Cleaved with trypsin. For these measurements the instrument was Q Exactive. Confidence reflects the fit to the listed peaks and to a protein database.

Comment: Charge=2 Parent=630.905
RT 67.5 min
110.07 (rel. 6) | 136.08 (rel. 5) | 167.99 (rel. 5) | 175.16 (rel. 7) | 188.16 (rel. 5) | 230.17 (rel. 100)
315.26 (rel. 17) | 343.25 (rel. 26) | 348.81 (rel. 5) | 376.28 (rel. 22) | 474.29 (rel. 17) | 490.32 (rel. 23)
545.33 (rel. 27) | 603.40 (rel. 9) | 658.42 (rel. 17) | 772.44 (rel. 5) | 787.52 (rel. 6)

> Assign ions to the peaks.
376.28,y_1
490.32,y_2
603.40,y_3
787.52,y_5
343.25,b_1
474.29,b_2
545.33,b_3
658.42,b_4
315.26,a_1
230.17,tag ion

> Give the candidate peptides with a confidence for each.
(tmt)-IMALINK(tmt) (secure)

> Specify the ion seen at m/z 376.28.
The peak at m/z 376.28 belongs to y_1, i.e. the last residue (K), charge 1+.

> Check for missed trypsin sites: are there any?
No site was missed.

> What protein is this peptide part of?
Hsc70-interacting protein (st13, Q6NX98), residues 346 to 352.

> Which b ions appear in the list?
b1, b2, b3 and b4.